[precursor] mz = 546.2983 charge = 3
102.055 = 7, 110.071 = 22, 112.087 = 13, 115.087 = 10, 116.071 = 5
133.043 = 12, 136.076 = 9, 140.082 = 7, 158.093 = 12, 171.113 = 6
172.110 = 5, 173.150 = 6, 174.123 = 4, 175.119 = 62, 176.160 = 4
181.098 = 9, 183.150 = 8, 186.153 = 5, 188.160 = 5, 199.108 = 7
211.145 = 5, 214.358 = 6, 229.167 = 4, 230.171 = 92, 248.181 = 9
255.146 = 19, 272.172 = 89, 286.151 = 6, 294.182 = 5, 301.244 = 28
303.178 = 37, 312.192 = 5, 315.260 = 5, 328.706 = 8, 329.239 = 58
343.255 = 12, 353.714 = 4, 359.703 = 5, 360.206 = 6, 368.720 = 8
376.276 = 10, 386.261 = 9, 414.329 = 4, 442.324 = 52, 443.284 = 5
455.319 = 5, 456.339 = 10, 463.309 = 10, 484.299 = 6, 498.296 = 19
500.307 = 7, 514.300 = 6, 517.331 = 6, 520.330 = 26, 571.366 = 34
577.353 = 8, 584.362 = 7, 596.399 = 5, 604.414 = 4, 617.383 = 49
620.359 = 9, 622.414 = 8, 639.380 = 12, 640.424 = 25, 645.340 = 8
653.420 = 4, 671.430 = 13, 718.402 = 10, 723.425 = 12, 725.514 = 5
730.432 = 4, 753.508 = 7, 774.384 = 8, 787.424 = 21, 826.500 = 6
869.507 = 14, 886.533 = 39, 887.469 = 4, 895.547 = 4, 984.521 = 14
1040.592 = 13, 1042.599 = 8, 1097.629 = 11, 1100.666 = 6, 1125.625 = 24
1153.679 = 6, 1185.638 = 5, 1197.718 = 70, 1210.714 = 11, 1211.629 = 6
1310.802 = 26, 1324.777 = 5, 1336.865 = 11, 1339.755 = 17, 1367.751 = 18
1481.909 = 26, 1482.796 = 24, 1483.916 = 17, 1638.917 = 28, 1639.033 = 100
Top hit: (tmt)-ILDM(ox)C(cam)AAPGSK(tmt)
Certainty: 90%
PTMs: a TMT 6/10/11-plex tag on the N-terminus, oxidation on M4, carbamidomethylation on C5 and a TMT 6/10/11-plex tag on K11 | Formula: C64[13C]8H123N15[15N]2O21S2 | Monoisotopic mass: 1635.8730 Da | Precursor mass error: +0.0 ppm | Matched intensity: 17% | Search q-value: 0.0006 | Protein match: RNA cytosine C(5)-methyltransferase NSUN2 (NSUN2, Q08J23) | Position in protein: 180-190 | Observed mass: 1635.873 Da | Residues whose order the peaks leave open: C5-A7
Fragment ions: 230.171 = intact tag | 617.383 = y4 | 571.366 = b3 | 520.330 = y3 | 133.043 = imm(C(cam)) | 343.255 = b1 | 456.339 = b2 | 376.276 = y1 | 463.309 = y2 | 718.402 = b4 | 315.260 = a1

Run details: Biological source: Homo sapiens. Sample conditions: strain: iPSC line with NKX2-1 GFP and SFTPC tdTomato reporters; material: iPSC-derived alveolar epithelial type 2 cells; genotype: doxycycline-inducible KRAS G12D in AAVS1; extract: whole proteome; tmt mix: doxycycline vs vehicle. Enzyme: trypsin. Data were collected on Q Exactive HF-X. Processing: isotope clusters collapsed and converted to charge 1; other peaks left as measured.